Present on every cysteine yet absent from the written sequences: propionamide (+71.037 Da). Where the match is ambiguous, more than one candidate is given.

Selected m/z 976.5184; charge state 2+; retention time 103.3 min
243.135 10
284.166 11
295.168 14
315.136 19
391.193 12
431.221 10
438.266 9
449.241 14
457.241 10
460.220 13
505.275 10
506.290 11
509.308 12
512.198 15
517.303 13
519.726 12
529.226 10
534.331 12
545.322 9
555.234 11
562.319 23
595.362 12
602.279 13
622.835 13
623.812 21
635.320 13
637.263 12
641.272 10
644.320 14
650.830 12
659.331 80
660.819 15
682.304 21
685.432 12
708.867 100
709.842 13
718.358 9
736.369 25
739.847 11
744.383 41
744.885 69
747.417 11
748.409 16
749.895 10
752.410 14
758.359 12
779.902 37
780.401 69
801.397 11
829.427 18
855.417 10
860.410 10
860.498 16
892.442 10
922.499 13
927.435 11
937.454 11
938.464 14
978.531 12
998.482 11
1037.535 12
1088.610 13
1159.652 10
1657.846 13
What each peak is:
295.168 y2 +LY
1159.652 y12
449.241 b4
562.319 b5 +L
736.369 b6 +C
1657.846 b17
431.221 b4-H2O
718.358 b6-H2O
534.331 a5
Proposed peptides:
* SITFLCGDAGPLAVAAVLY (0.90)
Mods: only the fixed ones; Elemental formula: C90H142N20O26S; Precursor mass error: +5.0 ppm; Explained intensity: 12%; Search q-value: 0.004; Measured neutral mass: 1951.022 Da; Termini: one end was not made by the enzyme; Stretches of unproven order: S1-F4, D8-V17, L18-Y19

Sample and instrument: Sampled organism(s): Homo sapiens. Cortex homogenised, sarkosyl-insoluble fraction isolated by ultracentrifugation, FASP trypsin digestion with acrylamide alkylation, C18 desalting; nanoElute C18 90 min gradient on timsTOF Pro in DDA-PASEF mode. The sample: material: cerebral cortex; clinical group: chronic traumatic encephalopathy; extract: sarkosyl-insoluble fraction. The protease here was trypsin. Analysis was carried out on timsTOF Pro.